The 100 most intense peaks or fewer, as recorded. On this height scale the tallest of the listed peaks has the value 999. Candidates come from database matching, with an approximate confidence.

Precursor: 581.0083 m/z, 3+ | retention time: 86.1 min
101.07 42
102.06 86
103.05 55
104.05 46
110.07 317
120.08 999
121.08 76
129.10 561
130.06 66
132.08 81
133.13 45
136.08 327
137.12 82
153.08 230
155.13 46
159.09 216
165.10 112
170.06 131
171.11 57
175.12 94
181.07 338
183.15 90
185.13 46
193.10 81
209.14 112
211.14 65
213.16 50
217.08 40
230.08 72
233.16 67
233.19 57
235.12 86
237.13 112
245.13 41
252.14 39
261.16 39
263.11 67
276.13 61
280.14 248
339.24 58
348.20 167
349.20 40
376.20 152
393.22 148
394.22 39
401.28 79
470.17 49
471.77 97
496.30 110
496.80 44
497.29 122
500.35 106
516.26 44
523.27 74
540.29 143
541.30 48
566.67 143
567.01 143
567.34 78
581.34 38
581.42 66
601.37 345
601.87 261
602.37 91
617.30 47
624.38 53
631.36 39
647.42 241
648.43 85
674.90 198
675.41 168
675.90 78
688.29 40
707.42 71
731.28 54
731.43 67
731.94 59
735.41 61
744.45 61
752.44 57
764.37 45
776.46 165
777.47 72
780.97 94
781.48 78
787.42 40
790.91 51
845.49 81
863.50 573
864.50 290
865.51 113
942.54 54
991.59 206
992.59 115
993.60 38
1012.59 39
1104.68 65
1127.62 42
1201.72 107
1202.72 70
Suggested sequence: (+43.01)-HVLFPLKSEFVILR
Confidence: 0.99
Alternatives: nothing close
Molecular formula: C84H133N21O19; Calculated monoisotopic mass: 1740.0087 Da; Intensity explained: 60%; Bonds covered: 12 of 13; Organism: Homo sapiens; Precursor neutral mass: 1740.003 Da; Residues the ladder does not order: none
Peak annotations:
y(1) 175.12
y(3) 401.28
y(4) 500.35
y(5) 647.42
y(6) 776.46
y(7) 863.50
y(8) 991.59
y(8)²⁺ 496.30
y(9) 1104.68
y(10) 1201.72
y(10)²⁺ 601.37
y(11)²⁺ 674.90
y(13)²⁺ 780.97
b(1) 181.07
b(2) 280.14
b(3) 393.22
b(4) 540.29
y(7)-H2O 845.49
a(1) 153.08
a(2) 252.14
PL-CO internal 183.15
PL internal 211.14
VL internal 213.16
SE internal 217.08
LF-CO internal 233.16
FP internal 245.13
LF internal 261.16
PLK internal 339.24
imm E 102.06
imm H 110.07
imm F 120.08
imm F iso1 121.08
b(3) iso1 394.22
y(8)²⁺ iso1 496.80
b(4) iso1 541.30
y(10)²⁺ iso1 601.87
y(10)²⁺ iso2 602.37
y(5) iso1 648.43
y(11)²⁺ iso1 675.41
y(11)²⁺ iso2 675.90
y(6) iso1 777.47
y(13)²⁺ iso1 781.48
y(7) iso1 864.50
y(7) iso2 865.51
y(8) iso1 992.59
y(8) iso2 993.60
y(10) iso1 1202.72

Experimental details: Derived from Homo sapiens. Digestion was done with trypsin. How were the ions fragmented? By HCD.